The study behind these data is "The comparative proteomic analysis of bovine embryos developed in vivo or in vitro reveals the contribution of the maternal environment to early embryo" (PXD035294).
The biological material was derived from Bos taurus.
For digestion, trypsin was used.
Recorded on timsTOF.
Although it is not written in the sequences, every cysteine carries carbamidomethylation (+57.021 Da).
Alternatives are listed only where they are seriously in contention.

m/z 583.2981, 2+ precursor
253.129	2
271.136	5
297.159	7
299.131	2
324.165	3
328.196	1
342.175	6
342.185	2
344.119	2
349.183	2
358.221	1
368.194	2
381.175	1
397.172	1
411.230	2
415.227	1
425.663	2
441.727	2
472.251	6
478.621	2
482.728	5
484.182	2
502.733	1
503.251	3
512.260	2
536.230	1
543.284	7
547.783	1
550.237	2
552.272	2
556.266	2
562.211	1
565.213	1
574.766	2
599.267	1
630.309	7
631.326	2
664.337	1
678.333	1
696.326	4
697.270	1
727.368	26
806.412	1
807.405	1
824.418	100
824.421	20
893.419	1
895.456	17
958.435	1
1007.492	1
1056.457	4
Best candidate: AAQAPPSAGGPGGK (confidence 0.99)
Molecular formula: C49H80N16O17 | Calculated monoisotopic mass: 1164.5887 Da | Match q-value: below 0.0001 | Neutral mass: 1164.582 Da | Order not shown by the fragments: G10-K14
Ions assigned: 727.368 [y9], 824.421 [y10], 895.456 [y11], 543.284 [y7], 630.309 [y8], 342.175 [b4], 472.251 [y6], 271.136 [b3], 503.251 [y12-H2O++], 324.165 [b4-H2O], 512.260 [y12++], 253.129 [b3-H2O], 415.227 [y5], 806.412 [y10-H2O], 547.783 [y13++]